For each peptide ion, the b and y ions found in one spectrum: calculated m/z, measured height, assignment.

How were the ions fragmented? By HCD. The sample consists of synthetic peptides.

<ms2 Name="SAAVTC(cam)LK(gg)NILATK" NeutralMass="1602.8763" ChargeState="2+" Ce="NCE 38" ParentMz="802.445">
<mass_to_charge>147.1128 159.0764 230.1135 248.1605 319.1976 329.1819 430.2296 432.2816 545.3657 587.8343 590.2603 638.3581 659.4086 901.5466 945.4822 1014.6306 1059.5251 1172.6093 1174.6613 1275.7090 1374.7773</mass_to_charge>
<height>16 68 100 28 28 11 5 19 10 2 2 2 20 17 2 9 1 1 11 15 2</height>
<ion>"y1" "b2" "b3" "y2" "y3" "b4" "b5" "y4" "y5" "y9²⁺" "b6" "y10²⁺" "y6" "y7" "b8" "y8" "b9" "b10" "y9" "y10" "y11"</ion>
</ms2>

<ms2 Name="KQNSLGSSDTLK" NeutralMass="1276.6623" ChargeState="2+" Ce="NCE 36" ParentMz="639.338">
<mass_to_charge>147.1128 257.1608 260.1969 354.1821 361.2445 371.2037 458.2358 459.2198 476.2715 509.7436 563.3035 566.2856 571.3198 575.2910 628.3413 650.3356 707.3570 715.3734 802.4053 820.4411 907.4731 917.4323 1018.4800 1021.5161 1131.5641 1149.5746</mass_to_charge>
<height>79 21 30 13 51 10 7 7 16 7 20 15 15 3 10 25 100 8 10 39 54 34 20 97 16 26</height>
<ion>"y1" "b2" "y2" "y7²⁺" "y3" "b3" "b4" "b9²⁺" "y4" "b10²⁺" "y5" "b11²⁺" "b5" "y11²⁺" "b6" "y6" "y7" "b7" "b8" "y8" "y9" "b9" "b10" "y10" "b11" "y11"</ion>
</ms2>

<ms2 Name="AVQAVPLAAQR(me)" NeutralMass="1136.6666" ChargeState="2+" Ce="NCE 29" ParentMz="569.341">
<mass_to_charge>171.1128 189.1346 299.1714 335.2057 370.2085 388.2303 459.2674 469.2769 669.4042 768.4727 839.5098 967.5684</mass_to_charge>
<height>3 1 21 5 33 1 1 8 100 10 12 4</height>
<ion>"b2" "y1" "b3" "y6²⁺" "b4" "y3" "y4" "b5" "y6" "y7" "y8" "y9"</ion>
</ms2>

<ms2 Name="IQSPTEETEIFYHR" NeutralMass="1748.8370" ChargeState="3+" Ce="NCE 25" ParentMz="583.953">
<mass_to_charge>175.1190 242.1499 311.6584 312.1779 329.1819 368.2005 475.2412 483.2456 547.7669 612.2882 622.3096 662.8120 711.3384 735.3937 754.8544 785.3676 818.8837 864.4363 965.4839 1015.4578 1094.5265 1223.5691 1324.6168</mass_to_charge>
<height>3 32 2 4 8 2 7 2 1 2 14 4 33 7 100 1 7 4 4 1 3 1 1</height>
<ion>"y1" "b2" "y4²⁺" "y2" "b3" "y5²⁺" "y3" "y7²⁺" "y8²⁺" "y9²⁺" "y4" "y10²⁺" "y11²⁺" "y5" "y12²⁺" "b7" "y13²⁺" "y6" "y7" "b9" "y8" "y9" "y10"</ion>
</ms2>

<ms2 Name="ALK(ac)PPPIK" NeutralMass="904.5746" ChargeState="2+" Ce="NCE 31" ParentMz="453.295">
<mass_to_charge>147.1128 185.1284 260.1969 276.1812 355.2340 357.2496 361.2340 417.7760 452.2867 454.3024 549.3395 551.3552 721.4607</mass_to_charge>
<height>8 12 2 1 21 15 14 1 2 51 2 100 20</height>
<ion>"y1" "b2" "y2" "y5²⁺" "b3" "y3" "y6²⁺" "y7²⁺" "b4" "y4" "b5" "y5" "y6"</ion>
</ms2>

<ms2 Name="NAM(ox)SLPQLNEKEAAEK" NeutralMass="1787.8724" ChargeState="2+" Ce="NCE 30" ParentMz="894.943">
<mass_to_charge>147.1128 186.0873 276.1554 333.1227 347.1925 418.2296 420.1548 533.2388 547.2722 628.8277 675.3672 685.3698 728.8857 802.4034 804.4098 837.9220 918.4527 1031.5367 1256.6481 1369.7322 1456.7642</mass_to_charge>
<height>3 2 2 14 5 6 15 7 2 17 2 3 2 9 3 2 8 6 100 7 8</height>
<ion>"y1" "b2" "y2" "b3" "y3" "y4" "b4" "b5" "y5" "y11²⁺" "y6" "y12²⁺" "y13²⁺" "y14²⁺" "y7" "y15²⁺" "y8" "y9" "y11" "y12" "y13"</ion>
</ms2>

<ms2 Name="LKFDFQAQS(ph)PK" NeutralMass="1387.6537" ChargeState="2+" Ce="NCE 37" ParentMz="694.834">
<mass_to_charge>147.1128 242.1863 244.1656 389.2547 411.1639 504.2816 539.2225 610.2596 638.2921 651.3501 885.3866 1000.4136 1147.4819</mass_to_charge>
<height>20 62 100 39 28 12 3 39 9 4 42 25 44</height>
<ion>"y1" "b2" "y2" "b3" "y3" "b4" "y4" "y5" "y10²⁺" "b5" "y7" "y8" "y9"</ion>
</ms2>

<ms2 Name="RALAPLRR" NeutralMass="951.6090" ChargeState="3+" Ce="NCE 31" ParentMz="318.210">
<mass_to_charge>166.1137 175.1190 228.1455 271.1821 306.7007 331.2201 341.2296 363.2427 389.7560 398.7612 412.2667 444.3041 541.3569 612.3940 622.4035 796.5152</mass_to_charge>
<height>2 100 25 24 12 4 77 17 8 88 72 3 13 3 13 3</height>
<ion>"y2²⁺" "y1" "b2" "y4²⁺" "y5²⁺" "y2" "b3" "y6²⁺" "b7²⁺" "y7²⁺" "b4" "y3" "y4" "y5" "b6" "y7"</ion>
</ms2>

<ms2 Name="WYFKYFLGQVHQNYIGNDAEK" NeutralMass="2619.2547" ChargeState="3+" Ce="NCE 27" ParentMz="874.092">
<mass_to_charge>147.1128 276.1554 347.1925 350.1499 497.2183 576.2624 633.2839 644.7994 694.3337 735.3719 746.3679 786.8737 788.3766 799.4012 843.4157 856.4226 909.4312 916.9500 937.9543 994.4963 998.4816 1023.4742 1062.5291 1136.0632 1137.5420 1151.5327 1217.5950 1237.5818 1288.5917 1332.6776</mass_to_charge>
<height>22 11 11 39 17 11 22 17 11 11 17 22 11 17 22 11 17 56 11 11 100 28 39 83 11 17 17 11 22 11</height>
<ion>"y1" "y2" "y3" "b2" "b3" "y5" "y6" "y11²⁺" "y12²⁺" "b11²⁺" "y7" "y14²⁺" "b5" "b12²⁺" "y15²⁺" "b13²⁺" "y8" "y16²⁺" "b14²⁺" "b15²⁺" "y17²⁺" "y9" "y18²⁺" "y19²⁺" "b18²⁺" "y10" "y20²⁺" "b20²⁺" "y11" "b10"</ion>
</ms2>